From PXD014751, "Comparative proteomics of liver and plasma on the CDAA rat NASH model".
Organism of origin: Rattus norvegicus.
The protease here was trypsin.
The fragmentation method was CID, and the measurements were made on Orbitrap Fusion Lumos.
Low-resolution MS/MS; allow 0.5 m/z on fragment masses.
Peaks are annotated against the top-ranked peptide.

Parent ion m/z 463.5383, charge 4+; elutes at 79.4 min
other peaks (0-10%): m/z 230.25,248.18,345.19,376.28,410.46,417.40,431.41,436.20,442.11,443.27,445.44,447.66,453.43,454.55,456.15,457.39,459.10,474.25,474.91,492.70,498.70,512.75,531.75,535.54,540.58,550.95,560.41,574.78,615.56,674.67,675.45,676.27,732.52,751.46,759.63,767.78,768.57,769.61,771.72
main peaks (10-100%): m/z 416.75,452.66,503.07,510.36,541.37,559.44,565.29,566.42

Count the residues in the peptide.
8 residues long.

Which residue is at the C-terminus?
Lysine, symbol K.

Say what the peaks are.
y1 +K[+229.1629] (376.28); y3++ +VK[+229.1629] (416.75); y7+++ (503.07); b1 +[+229.1629]-D (345.19); b4++ +SK[+229.1629]D (452.66); b5++ +D (510.36); y4++ or y6+++ (474.25)

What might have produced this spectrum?
[+229.1629]-DSK[+229.1629]DDVK[+229.1629]K[+229.1629] (98%)